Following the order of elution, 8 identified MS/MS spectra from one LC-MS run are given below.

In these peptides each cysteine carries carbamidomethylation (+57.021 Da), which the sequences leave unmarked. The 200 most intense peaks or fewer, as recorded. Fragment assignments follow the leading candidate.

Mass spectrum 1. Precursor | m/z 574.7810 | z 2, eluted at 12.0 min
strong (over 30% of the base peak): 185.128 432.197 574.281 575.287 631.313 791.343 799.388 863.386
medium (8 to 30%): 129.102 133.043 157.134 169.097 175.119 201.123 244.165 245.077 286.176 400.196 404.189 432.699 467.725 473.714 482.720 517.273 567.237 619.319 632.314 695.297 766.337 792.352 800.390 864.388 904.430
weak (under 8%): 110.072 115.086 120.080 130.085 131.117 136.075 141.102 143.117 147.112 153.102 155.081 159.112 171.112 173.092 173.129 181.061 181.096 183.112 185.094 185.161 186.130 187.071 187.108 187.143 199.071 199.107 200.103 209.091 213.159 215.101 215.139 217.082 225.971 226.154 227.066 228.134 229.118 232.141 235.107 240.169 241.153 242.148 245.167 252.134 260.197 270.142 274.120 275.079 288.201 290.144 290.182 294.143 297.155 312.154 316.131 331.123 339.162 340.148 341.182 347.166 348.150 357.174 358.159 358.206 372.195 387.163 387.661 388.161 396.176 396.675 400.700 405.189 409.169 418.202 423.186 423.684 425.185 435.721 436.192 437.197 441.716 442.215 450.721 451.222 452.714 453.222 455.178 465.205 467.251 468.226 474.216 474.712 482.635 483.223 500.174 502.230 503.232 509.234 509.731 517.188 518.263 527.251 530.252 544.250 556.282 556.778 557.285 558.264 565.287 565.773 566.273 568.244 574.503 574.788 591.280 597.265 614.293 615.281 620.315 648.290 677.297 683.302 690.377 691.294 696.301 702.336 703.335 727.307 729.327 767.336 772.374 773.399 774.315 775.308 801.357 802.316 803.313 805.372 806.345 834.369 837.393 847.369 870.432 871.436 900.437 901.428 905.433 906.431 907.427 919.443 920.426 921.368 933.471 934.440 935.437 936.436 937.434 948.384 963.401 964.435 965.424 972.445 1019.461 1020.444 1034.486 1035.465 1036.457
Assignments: 175.119 is y1+; 567.237 is y4+; 695.297 is y5+; 348.150 is y5++; 766.337 is y6+; 863.386 is y7+; 432.197 is y7++; 964.435 is y8+; 482.720 is y8++; 1035.465 is y9+; 185.128 is b2+; 286.176 is b3+; 702.336 is y6-CH4SO+; 799.388 is y7-CH4SO+; 400.196 is y7-CH4SO++; 423.684 is y7-NH3++; 900.437 is y8-CH4SO+; 450.721 is y8-CH4SO++; 473.714 is y8-H2O++; 509.234 is y9-H2O++; 157.134 is a2+; 565.773 is precursor-H2O++; 252.134 is internal ATP-H2O; 270.142 is internal ATP; 297.155 is internal PAQ; 341.182 is internal ATPA; 186.130 is b2+ isotope; 400.700 is y7-CH4SO++ isotope; 432.699 is y7++ isotope; 451.222 is y8-CH4SO++ isotope; 474.216 is y8-H2O++ isotope; 483.223 is y8++ isotope; 509.731 is y9-H2O++ isotope; 566.273 is precursor-H2O++ isotope; 568.244 is y4+ isotope; 696.301 is y5+ isotope; 703.335 is y6-CH4SO+ isotope; 767.336 is y6+ isotope; 800.390 is y7-CH4SO+ isotope; 864.388 is y7+ isotope
Possible identities:
* LATPAQMNM(ox)R (fairly confident)
* LATPAQM(ox)NMR (doubtful)
The peaks do not settle the modification site.
Calculated monoisotopic mass: 1147.5478 Da; Share of listed intensity explained: 38%; Bonds covered: 7 of 9

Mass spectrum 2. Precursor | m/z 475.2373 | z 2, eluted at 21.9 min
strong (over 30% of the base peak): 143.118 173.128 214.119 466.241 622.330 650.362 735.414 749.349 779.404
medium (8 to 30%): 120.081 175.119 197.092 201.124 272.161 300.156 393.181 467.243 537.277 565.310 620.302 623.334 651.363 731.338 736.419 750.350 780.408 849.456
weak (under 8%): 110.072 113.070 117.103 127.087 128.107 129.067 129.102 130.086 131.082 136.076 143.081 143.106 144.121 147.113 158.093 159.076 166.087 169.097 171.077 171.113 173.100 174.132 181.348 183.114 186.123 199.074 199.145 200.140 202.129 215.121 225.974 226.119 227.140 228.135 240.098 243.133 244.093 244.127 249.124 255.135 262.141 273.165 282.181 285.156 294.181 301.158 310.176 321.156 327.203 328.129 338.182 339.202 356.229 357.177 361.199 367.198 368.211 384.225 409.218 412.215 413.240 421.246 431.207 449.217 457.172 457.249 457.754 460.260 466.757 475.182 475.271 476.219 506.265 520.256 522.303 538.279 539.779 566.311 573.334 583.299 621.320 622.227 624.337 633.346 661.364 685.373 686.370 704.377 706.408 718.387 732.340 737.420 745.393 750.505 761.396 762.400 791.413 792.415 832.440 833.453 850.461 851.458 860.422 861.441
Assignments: 147.113 is y1+; 262.141 is y2+; 393.181 is y3+; 506.265 is y4+; 620.302 is y5+; 749.349 is y6+; 201.124 is b2+; 129.102 is y1-H2O+; 130.086 is y1-NH3+; 244.127 is y2-H2O+; 731.338 is y6-H2O+; 183.114 is b2-H2O+; 173.128 is a2+; 174.132 is a2+ isotope; 202.129 is b2+ isotope; 732.340 is y6-H2O+ isotope; 750.350 is y6+ isotope
Possible identities:
* SIENLMDK (confident)
Calculated monoisotopic mass: 948.4586 Da; Share of listed intensity explained: 20%; Bonds covered: 6 of 7
Probable second peptide in the scan: VNLGVGAYR, 2+, precursor 474.77. Ions: 175.119 is y1+; 214.119 is b2+; 327.203 is b3+; 338.182 is y2+; 384.225 is b4+; 409.218 is y3+; 466.241 is y4+; 565.310 is y5+; 622.330 is y6+; 735.414 is y7+; 849.456 is y8+

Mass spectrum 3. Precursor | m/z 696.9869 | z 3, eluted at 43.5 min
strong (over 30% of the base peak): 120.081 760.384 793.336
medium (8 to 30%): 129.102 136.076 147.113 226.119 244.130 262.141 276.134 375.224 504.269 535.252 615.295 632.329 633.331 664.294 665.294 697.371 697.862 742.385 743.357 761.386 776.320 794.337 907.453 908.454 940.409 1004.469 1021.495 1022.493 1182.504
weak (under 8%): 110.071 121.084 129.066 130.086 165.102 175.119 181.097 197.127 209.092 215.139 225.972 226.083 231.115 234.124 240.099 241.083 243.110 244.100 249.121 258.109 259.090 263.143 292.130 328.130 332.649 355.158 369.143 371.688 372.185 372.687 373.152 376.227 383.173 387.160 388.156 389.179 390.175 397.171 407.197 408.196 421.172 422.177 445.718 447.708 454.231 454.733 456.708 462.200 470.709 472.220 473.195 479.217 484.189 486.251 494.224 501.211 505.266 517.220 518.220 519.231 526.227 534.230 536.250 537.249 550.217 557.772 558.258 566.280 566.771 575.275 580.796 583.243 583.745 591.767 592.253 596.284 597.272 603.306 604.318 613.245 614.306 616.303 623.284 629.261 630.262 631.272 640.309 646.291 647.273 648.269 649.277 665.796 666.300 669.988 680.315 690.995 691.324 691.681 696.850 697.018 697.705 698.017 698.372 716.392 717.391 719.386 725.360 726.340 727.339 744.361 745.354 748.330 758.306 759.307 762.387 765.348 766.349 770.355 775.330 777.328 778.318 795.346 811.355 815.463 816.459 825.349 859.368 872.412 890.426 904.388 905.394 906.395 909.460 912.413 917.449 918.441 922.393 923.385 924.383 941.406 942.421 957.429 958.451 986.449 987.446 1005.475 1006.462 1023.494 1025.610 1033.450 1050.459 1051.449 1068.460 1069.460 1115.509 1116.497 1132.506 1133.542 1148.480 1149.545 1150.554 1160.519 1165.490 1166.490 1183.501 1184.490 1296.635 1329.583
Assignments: 147.113 is y1+; 262.141 is y2+; 375.224 is y3+; 504.269 is y4+; 632.329 is y5+; 760.384 is y6+; 907.453 is y7+; 454.231 is y7++; 1021.495 is y8+; 1149.545 is y9+; 575.275 is y9++; 1296.635 is y10+; 244.130 is b2+; 407.197 is b3+; 535.252 is b4+; 664.294 is b5+; 332.649 is b5++; 793.336 is b6+; 397.171 is b6++; 940.409 is b7+; 470.709 is b7++; 1068.460 is b8+; 1182.504 is b9+; 591.767 is b9++; 1329.583 is b10+; 129.102 is y1-H2O+; 130.086 is y1-NH3+; 486.251 is y4-H2O+; 614.306 is y5-H2O+; 615.295 is y5-NH3+; 742.385 is y6-H2O+; 743.357 is y6-NH3+; 371.688 is y6-H2O++; 890.426 is y7-NH3+; 445.718 is y7-NH3++; 1004.469 is y8-NH3+; 566.280 is y9-H2O++; 566.771 is y9-NH3++; 640.309 is y10-NH3++; 226.119 is b2-H2O+; 389.179 is b3-H2O+; 518.220 is b4-NH3+; 646.291 is b5-H2O+; 647.273 is b5-NH3+; 775.330 is b6-H2O+; 776.320 is b6-NH3+; 922.393 is b7-H2O+; 923.385 is b7-NH3+; 462.200 is b7-NH3++; 1050.459 is b8-H2O+; 1051.449 is b8-NH3+; 526.227 is b8-NH3++; 1165.490 is b9-NH3+; 583.243 is b9-NH3++; 765.348 is a6+; 912.413 is a7+; 690.995 is precursor-H2O+++; 240.099 is internal QE-H2O; 243.110 is internal QN; 258.109 is internal QE; 276.134 is internal FQ; 292.130 is internal YQ; 421.172 is internal YQE; 537.249 is internal FQNF; 550.217 is internal YQEE; 120.081 is imm F; 136.076 is imm Y; 121.084 is imm F isotope; 263.143 is y2+ isotope; 376.227 is y3+ isotope; 454.733 is y7++ isotope; 536.250 is b4+ isotope; 583.745 is b9-NH3++ isotope; 616.303 is y5-NH3+ isotope; 633.331 is y5+ isotope; 665.294 is b5+ isotope; 666.300 is b5+ 2nd isotope; 691.324 is precursor-H2O+++ isotope; 744.361 is y6-NH3+ isotope; 761.386 is y6+ isotope; 762.387 is y6+ 2nd isotope; 777.328 is b6-NH3+ isotope; 794.337 is b6+ isotope; 795.346 is b6+ 2nd isotope; 908.454 is y7+ isotope; 909.460 is y7+ 2nd isotope; 924.383 is b7-NH3+ isotope; 941.406 is b7+ isotope; 1005.475 is y8-NH3+ isotope; 1022.493 is y8+ isotope; 1023.494 is y8+ 2nd isotope; 1069.460 is b8+ isotope; 1150.554 is y9+ isotope; 1166.490 is b9-NH3+ isotope; 1183.501 is b9+ isotope
Possible identities:
* DKYQEEFQNFQQELDK (confident)
Calculated monoisotopic mass: 2087.9436 Da; Share of listed intensity explained: 73%; Bonds covered: 14 of 15

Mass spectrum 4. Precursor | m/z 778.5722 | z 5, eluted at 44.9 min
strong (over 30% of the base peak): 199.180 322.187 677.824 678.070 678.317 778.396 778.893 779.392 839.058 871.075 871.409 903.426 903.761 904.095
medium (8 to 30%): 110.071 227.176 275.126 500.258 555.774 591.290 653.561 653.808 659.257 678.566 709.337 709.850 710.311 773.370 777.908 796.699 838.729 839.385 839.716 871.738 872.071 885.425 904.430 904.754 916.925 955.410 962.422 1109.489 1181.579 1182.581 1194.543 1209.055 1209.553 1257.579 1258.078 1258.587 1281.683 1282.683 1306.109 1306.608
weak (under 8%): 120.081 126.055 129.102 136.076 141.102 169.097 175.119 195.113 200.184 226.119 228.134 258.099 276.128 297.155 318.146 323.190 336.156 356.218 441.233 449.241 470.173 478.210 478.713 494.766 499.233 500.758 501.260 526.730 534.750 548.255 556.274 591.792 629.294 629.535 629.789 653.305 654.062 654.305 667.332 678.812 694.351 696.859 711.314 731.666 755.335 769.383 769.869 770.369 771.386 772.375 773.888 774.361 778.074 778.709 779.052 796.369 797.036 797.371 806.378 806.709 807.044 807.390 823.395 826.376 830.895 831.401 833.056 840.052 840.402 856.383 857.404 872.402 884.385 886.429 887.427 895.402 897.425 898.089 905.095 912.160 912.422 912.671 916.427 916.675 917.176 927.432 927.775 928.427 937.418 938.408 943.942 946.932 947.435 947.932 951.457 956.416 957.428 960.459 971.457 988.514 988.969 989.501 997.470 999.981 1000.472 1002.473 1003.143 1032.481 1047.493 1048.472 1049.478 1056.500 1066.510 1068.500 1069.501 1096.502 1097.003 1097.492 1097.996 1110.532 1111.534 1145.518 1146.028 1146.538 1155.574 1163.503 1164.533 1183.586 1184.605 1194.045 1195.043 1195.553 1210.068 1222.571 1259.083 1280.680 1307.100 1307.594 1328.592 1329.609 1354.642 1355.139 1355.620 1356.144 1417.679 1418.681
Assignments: 175.119 is y1+; 322.187 is y2+; 710.311 is y6+; 823.395 is y7+; 960.459 is y8+; 1047.493 is y9+; 1417.679 is y13+; 709.337 is y13++; 830.895 is y15++; 1209.055 is y21++; 806.378 is y21+++; 1257.579 is y22++; 838.729 is y22+++; 1306.109 is y23++; 871.075 is y23+++; 1354.642 is y24++; 903.426 is y24+++; 227.176 is b2+; 356.218 is b3+; 771.386 is b6+; 885.425 is b7+; 1110.532 is b9+; 555.774 is b9++; 1181.579 is b10+; 591.290 is b10++; 318.146 is y5-H2O++; 199.180 is a2+; 141.102 is internal AP-CO; 169.097 is internal AP; 195.113 is internal PP; 226.119 is internal PQ; 297.155 is internal PQA; 110.071 is imm H; 120.081 is imm F; 200.184 is a2+ isotope; 323.190 is y2+ isotope; 556.274 is b9++ isotope; 591.792 is b10++ isotope; 711.314 is y6+ isotope; 806.709 is y21+++ isotope; 807.044 is y21+++ 2nd isotope; 831.401 is y15++ isotope; 839.058 is y22+++ isotope; 871.409 is y23+++ isotope; 871.738 is y23+++ 2nd isotope; 872.071 is y23+++ 3rd isotope; 886.429 is b7+ isotope; 887.427 is b7+ 2nd isotope; 903.761 is y24+++ isotope; 904.095 is y24+++ 2nd isotope; 904.430 is y24+++ 3rd isotope; 1111.534 is b9+ isotope; 1182.581 is b10+ isotope; 1183.586 is b10+ 2nd isotope; 1209.553 is y21++ isotope; 1258.078 is y22++ isotope; 1258.587 is y22++ 2nd isotope; 1259.083 is y22++ 3rd isotope; 1306.608 is y23++ isotope; 1307.100 is y23++ 2nd isotope; 1307.594 is y23++ 3rd isotope; 1355.139 is y24++ isotope; 1418.681 is y13+ isotope
Possible identities:
* IIEFMHNPQAPPPPEQSWEDKPSSVSHLGSEDFR (fairly confident)
Calculated monoisotopic mass: 3887.8213 Da; Share of listed intensity explained: 45%; Bonds covered: 17 of 33

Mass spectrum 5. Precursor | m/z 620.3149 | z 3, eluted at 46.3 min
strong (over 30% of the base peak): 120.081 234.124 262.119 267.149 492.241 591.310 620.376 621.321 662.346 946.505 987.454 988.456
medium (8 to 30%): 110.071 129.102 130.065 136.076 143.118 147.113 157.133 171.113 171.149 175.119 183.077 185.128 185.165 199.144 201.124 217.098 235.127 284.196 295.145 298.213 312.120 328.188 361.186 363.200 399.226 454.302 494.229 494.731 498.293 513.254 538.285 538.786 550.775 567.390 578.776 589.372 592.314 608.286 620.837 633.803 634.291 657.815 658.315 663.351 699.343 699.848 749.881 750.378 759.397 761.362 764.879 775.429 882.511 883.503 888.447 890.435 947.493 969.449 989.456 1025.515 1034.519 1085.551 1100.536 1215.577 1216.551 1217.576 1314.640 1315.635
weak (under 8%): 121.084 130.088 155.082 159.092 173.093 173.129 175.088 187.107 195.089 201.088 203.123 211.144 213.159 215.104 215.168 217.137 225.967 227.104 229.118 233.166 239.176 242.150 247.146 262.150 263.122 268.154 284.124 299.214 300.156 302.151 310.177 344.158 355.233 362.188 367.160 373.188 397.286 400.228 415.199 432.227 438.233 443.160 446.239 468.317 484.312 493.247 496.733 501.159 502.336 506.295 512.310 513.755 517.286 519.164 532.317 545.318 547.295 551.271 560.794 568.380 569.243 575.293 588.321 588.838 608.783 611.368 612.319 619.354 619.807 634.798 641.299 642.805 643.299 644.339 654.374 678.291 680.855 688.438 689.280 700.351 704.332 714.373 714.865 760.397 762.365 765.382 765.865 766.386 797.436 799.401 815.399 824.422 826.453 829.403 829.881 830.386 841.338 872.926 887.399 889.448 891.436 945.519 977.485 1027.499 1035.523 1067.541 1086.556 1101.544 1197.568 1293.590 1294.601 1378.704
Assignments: 147.113 is y1+; 310.177 is y2+; 438.233 is y3+; 575.293 is y4+; 704.332 is y5+; 761.362 is y6+; 987.454 is y8+; 494.229 is y8++; 1100.536 is y9+; 550.775 is y9++; 1215.577 is y10+; 608.286 is y10++; 1314.640 is y11+; 657.815 is y11++; 714.373 is y12++; 749.881 is y13++; 799.401 is y14++; 262.119 is b2+; 361.186 is b3+; 432.227 is b4+; 545.318 is b5+; 759.397 is b7+; 129.102 is y1-H2O+; 130.088 is y1-NH3+; 969.449 is y8-H2O+; 1197.568 is y10-H2O+; 344.158 is b3-NH3+; 415.199 is b4-NH3+; 234.124 is a2+; 284.124 is internal PEG; 284.196 is internal VAI; 328.188 is internal IVD; 399.226 is internal AIVD; 110.071 is imm H; 120.081 is imm F; 136.076 is imm Y; 121.084 is imm F isotope; 235.127 is a2+ isotope; 263.122 is b2+ isotope; 362.188 is b3+ isotope; 400.228 is internal AIVD isotope; 494.731 is y8++ isotope; 608.783 is y10++ isotope; 658.315 is y11++ isotope; 750.378 is y13++ isotope; 760.397 is b7+ isotope; 762.365 is y6+ isotope; 988.456 is y8+ isotope; 989.456 is y8+ 2nd isotope; 1101.544 is y9+ isotope; 1315.635 is y11+ isotope
Possible identities:
* NFVAIVDLPEGEHQYK (confident)
Calculated monoisotopic mass: 1857.9261 Da; Share of listed intensity explained: 37%; Bonds covered: 13 of 15

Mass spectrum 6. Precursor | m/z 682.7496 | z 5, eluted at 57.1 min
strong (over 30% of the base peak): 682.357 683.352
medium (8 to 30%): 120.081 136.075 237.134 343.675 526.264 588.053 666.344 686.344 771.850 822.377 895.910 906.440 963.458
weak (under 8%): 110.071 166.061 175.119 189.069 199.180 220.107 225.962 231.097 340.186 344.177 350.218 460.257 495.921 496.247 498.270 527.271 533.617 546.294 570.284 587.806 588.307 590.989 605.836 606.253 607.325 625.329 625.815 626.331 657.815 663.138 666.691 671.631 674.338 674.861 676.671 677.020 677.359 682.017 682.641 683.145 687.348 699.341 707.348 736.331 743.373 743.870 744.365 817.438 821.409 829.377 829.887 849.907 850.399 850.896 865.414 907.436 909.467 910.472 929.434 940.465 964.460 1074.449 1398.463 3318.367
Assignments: 175.119 is y1+; 460.257 is y4+; 686.344 is y6+; 343.675 is y6++; 906.440 is y8+; 963.458 is y9+; 657.815 is y12++; 707.348 is y13++; 821.409 is y15++; 849.907 is y16++; 237.134 is b2+; 350.218 is b3+; 743.373 is b14++; 495.921 is b14+++; 533.617 is b15+++; 666.344 is b19+++; 110.071 is imm H; 120.081 is imm F; 136.075 is imm Y; 344.177 is y6++ isotope; 687.348 is y6+ isotope; 743.870 is b14++ isotope; 744.365 is b14++ 2nd isotope; 907.436 is y8+ isotope; 964.460 is y9+ isotope
Possible identities:
* VHLGSVFM(ox)PHGLGHLLGIDVHDVGGYPEGVER (fairly confident)
Calculated monoisotopic mass: 3408.7037 Da; Share of listed intensity explained: 28%; Bonds covered: 13 of 31

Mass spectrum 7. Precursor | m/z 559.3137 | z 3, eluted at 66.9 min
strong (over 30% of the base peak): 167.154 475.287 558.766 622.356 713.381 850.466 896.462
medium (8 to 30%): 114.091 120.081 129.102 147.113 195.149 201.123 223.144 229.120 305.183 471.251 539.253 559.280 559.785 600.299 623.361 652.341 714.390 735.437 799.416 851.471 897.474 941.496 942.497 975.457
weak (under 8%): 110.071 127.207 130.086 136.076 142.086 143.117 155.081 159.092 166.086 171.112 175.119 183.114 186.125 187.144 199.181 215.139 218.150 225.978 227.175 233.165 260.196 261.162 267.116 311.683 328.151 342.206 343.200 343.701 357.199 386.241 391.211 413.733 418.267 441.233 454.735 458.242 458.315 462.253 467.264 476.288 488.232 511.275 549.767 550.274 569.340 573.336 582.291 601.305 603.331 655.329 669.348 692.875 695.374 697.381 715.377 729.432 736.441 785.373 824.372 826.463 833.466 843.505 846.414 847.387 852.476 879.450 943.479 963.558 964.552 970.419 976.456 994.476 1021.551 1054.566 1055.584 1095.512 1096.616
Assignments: 147.113 is y1+; 218.150 is y2+; 305.183 is y3+; 418.267 is y4+; 475.287 is y5+; 622.356 is y6+; 311.683 is y6++; 735.437 is y7+; 850.466 is y8+; 963.558 is y9+; 603.331 is y11++; 471.251 is b5+; 600.299 is b6+; 713.381 is b7+; 357.199 is b7++; 826.463 is b8+; 413.733 is b8++; 941.496 is b9+; 1054.566 is b10+; 129.102 is y1-H2O+; 130.086 is y1-NH3+; 201.123 is y2-NH3+; 582.291 is b6-H2O+; 695.374 is b7-H2O+; 462.253 is b9-H2O++; 143.117 is internal GI-CO; 171.112 is internal GI; 186.125 is internal GK; 199.181 is internal LL-CO; 227.175 is internal LL; 229.120 is internal LD; 233.165 is internal LF-CO; 261.162 is internal LF; 328.151 is internal PTE; 441.233 is internal PTEL; 669.348 is internal PTELLD; 120.081 is imm F; 476.288 is y5+ isotope; 601.305 is b6+ isotope; 623.361 is y6+ isotope; 714.390 is b7+ isotope; 736.441 is y7+ isotope; 851.471 is y8+ isotope; 852.476 is y8+ 2nd isotope; 942.497 is b9+ isotope
Possible identities:
* SGKPTELLDLFGISAK (confident)
Calculated monoisotopic mass: 1674.9192 Da; Share of listed intensity explained: 52%; Bonds covered: 11 of 15

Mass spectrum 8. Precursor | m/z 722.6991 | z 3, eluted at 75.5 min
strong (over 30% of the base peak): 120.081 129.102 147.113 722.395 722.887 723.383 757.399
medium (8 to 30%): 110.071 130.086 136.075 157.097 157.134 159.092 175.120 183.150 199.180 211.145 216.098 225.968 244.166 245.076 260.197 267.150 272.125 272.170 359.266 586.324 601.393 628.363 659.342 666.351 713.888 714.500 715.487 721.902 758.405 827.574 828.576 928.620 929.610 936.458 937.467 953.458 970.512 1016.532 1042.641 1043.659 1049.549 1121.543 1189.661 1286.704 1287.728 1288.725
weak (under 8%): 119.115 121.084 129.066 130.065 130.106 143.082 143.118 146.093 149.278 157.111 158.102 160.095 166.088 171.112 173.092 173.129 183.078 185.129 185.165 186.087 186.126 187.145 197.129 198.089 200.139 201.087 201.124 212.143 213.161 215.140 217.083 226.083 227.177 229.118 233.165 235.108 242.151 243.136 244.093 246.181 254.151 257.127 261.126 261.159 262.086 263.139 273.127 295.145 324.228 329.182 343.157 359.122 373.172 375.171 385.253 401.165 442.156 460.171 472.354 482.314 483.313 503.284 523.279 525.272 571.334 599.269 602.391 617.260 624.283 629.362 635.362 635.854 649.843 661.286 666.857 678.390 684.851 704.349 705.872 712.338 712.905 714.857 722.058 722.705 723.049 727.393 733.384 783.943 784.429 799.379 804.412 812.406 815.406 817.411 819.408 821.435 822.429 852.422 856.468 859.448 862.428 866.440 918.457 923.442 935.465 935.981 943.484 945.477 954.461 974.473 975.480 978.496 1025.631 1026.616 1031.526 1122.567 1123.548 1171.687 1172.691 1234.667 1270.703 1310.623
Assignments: 175.120 is y1+; 272.170 is y2+; 385.253 is y3+; 571.334 is y4+; 628.363 is y5+; 757.399 is y6+; 856.468 is y7+; 970.512 is y8+; 201.087 is b2+; 821.435 is b7+; 936.458 is b8+; 1049.549 is b9+; 525.272 is b9++; 1310.623 is b11+; 183.078 is b2-H2O+; 918.457 is b8-H2O+; 1031.526 is b9-H2O+; 173.092 is a2+; 110.071 is imm H; 159.092 is imm W; 160.095 is imm W isotope; 629.362 is y5+ isotope; 758.405 is y6+ isotope; 937.467 is b8+ isotope
Possible identities:
* EAIAHWIDLM(ox)NVEGWIPR (fairly confident)
Calculated monoisotopic mass: 2165.0728 Da; Share of listed intensity explained: 12%; Bonds covered: 12 of 17
Probable second peptide in the scan: GVDENTIIEILVK, 2+, precursor 721.91. Ions: 147.113 is y1+; 157.097 is b2+; 246.181 is y2+; 272.125 is b3+; 359.266 is y3+; 401.165 is b4+; 601.393 is y5+; 1171.687 is y10+

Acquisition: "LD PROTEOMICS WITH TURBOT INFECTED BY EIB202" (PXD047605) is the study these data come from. Origin (species): Scophthalmus maximus. Experimental condition: material: liver lipid droplets; time: 48 hours post-injection; treatment: PBS injection (control). Digestion enzyme: trypsin. Acquisition details: instrument Q Exactive HF, fragmentation HCD.